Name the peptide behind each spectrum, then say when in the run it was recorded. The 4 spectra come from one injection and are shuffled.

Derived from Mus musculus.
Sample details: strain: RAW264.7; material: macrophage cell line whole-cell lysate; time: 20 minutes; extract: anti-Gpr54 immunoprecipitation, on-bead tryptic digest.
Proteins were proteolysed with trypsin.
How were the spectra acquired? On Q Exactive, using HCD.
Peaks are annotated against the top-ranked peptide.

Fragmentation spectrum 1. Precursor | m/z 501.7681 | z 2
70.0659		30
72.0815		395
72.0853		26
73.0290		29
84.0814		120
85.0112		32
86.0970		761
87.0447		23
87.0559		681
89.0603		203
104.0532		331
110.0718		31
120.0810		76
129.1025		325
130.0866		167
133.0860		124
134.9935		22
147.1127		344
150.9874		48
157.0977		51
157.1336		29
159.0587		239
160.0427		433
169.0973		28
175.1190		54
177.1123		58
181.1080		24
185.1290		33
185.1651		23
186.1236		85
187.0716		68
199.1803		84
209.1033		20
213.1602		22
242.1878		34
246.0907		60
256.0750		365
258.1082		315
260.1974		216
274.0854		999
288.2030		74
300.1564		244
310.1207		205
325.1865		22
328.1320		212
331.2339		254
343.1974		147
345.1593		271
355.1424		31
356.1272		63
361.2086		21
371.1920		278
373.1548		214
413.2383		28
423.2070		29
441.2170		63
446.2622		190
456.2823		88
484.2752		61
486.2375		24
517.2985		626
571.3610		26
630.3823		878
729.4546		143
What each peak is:
147.1127 → y1+ +K
260.1974 → y2+ +L
331.2339 → y3+ +A
446.2622 → y4+ +D
517.2985 → y5+ +A
630.3823 → y6+ +L
729.4546 → y7+ +V
160.0427 → b1+ +[Formyl]-M
274.0854 → b2+ +N
373.1548 → b3+ +V
486.2375 → b4+ +L
129.1025 → y1-H2O+
130.0866 → y1-NH3+
242.1878 → y2-H2O+
256.0750 → b2-H2O+
355.1424 → b3-H2O+
356.1272 → b3-NH3+
246.0907 → a2+
345.1593 → a3+
157.1336 → internal LA-CO
185.1290 → internal LA
185.1651 → internal VL-CO
187.0716 → internal AD
213.1602 → internal VL
258.1082 → internal ADA
300.1564 → internal LAD
371.1920 → internal LADA
72.0815 → immonium V
84.0814 → immonium K-NH3
86.0970 → immonium L/I
87.0559 → immonium N
104.0532 → immonium M
Candidate: [Formyl]-MNVLADALK
Probability: 0.85
Next best: none
Eluted at 51.1 min

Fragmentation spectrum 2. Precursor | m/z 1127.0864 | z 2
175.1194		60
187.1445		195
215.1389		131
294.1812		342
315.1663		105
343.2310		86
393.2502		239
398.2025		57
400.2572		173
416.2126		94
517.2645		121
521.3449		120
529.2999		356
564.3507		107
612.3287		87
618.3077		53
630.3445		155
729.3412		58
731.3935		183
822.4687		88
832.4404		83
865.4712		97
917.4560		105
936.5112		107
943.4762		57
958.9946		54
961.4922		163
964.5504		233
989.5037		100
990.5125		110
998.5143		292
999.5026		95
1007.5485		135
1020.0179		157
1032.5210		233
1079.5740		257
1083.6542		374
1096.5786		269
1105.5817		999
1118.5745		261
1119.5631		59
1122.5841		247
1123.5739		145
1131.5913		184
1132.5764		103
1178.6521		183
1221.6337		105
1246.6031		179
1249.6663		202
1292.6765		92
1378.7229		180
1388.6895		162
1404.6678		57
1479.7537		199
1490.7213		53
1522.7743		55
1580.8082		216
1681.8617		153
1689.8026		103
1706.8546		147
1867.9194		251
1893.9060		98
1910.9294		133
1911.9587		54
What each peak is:
294.1812 → y2+ +FK
393.2502 → y3+ +V
564.3507 → y4+ +K[Carbamyl]
865.4712 → y7+ +TAE
936.5112 → y8+ +A
1007.5485 → y9+ +A
1122.5841 → y10+ +D
1221.6337 → y11+ +V
1292.6765 → y12+ +A
1522.7743 → y14+ +TE
1910.9294 → y18+
1020.0179 → y19++ +K
215.1389 → b2+ +TL
343.2310 → b3+ +K
400.2572 → b4+ +G
529.2999 → b5+ +E
630.3445 → b6+ +T
731.3935 → b7+ +T
832.4404 → b8+ +T
961.4922 → b9+ +E
1032.5210 → b10+ +A
1131.5913 → b11+ +V
1246.6031 → b12+ +D
1388.6895 → b14+ +AA
1689.8026 → b17+ +TAE
990.5125 → y9-NH3+
1706.8546 → y16-H2O+
1893.9060 → y18-NH3+
612.3287 → b6-H2O+
943.4762 → b9-H2O+
187.1445 → a2+
1118.5745 → p-NH3++
315.1663 → internal KGE
416.2126 → internal KGET
Candidate: TLKGETTTEAVDAATAEK[Carbamyl]VFK
Probability: 0.90
Next best: none
Eluted at 34.1 min

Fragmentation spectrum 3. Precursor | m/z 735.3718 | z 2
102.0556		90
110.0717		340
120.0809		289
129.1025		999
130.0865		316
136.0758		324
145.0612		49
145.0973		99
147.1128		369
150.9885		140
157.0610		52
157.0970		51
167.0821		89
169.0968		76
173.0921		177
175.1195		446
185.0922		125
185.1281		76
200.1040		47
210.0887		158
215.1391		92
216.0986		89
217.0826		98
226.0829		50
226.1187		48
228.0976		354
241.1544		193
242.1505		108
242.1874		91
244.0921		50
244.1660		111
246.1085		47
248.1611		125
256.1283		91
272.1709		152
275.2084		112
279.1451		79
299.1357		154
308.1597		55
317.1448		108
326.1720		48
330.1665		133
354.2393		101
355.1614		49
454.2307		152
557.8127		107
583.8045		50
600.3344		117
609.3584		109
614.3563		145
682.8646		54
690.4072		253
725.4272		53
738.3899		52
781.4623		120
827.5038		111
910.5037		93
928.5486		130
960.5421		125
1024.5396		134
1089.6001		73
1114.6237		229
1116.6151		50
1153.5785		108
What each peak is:
147.1128 → y1+ +K
275.2084 → y2+ +K
781.4623 → y6+
910.5037 → y7+ +E
1024.5396 → y8+ +N
1153.5785 → y9+ +E
145.0612 → b1+ +[Carbamyl]-T
246.1085 → b2+ +T
317.1448 → b3+ +A
129.1025 → y1-H2O+
130.0865 → y1-NH3+
228.0976 → b2-H2O+
299.1357 → b3-H2O+
102.0556 → immonium E
120.0809 → immonium F
Candidate: [Carbamyl]-TTAENEFVM[Oxidation]LKK
Probability: 0.90
Next best: none
Eluted at 28.9 min

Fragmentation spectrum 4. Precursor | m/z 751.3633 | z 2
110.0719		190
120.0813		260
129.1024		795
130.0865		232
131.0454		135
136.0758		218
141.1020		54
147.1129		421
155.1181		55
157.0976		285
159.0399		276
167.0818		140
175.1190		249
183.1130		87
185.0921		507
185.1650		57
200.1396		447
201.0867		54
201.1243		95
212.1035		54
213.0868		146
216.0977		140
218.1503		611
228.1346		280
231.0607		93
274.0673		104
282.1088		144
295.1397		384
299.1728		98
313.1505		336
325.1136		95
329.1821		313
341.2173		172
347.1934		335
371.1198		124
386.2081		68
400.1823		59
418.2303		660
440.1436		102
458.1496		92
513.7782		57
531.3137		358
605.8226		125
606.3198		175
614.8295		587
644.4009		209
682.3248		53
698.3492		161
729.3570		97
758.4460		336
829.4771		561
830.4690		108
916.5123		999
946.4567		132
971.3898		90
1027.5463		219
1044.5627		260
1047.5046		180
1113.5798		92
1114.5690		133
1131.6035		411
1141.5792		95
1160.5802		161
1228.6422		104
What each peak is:
147.1129 → y1+ +K
218.1503 → y2+ +A
347.1934 → y3+ +E
418.2303 → y4+ +A
531.3137 → y5+ +L
644.4009 → y6+ +L
758.4460 → y7+ +N
829.4771 → y8+ +A
916.5123 → y9+ +S
1044.5627 → y10+ +Q
1131.6035 → y11+ +S
1228.6422 → y12+ +P
614.8295 → y12++
159.0399 → b1+ +[Carbamyl]-D
274.0673 → b2+ +D
371.1198 → b3+ +P
458.1496 → b4+ +S
129.1024 → y1-H2O+
130.0865 → y1-NH3+
200.1396 → y2-H2O+
201.1243 → y2-NH3+
329.1821 → y3-H2O+
1027.5463 → y10-NH3+
513.7782 → y10-H2O++
1113.5798 → y11-H2O+
1114.5690 → y11-NH3+
605.8226 → y12-H2O++
606.3198 → y12-NH3++
440.1436 → b4-H2O+
131.0454 → a1+
157.0976 → internal PS-CO
167.0818 → internal PS-H2O
185.0921 → internal PS
201.0867 → internal AE
213.0868 → internal DP
216.0977 → internal SQ
228.1346 → internal NL
295.1397 → internal PSQ-H2O
299.1728 → internal ANL
313.1505 → internal PSQ
341.2173 → internal NLL
400.1823 → internal PSQS
Candidate: [Carbamyl]-DDPSQSANLLAEAK
Probability: 0.90
Next best: none
Eluted at 30.9 min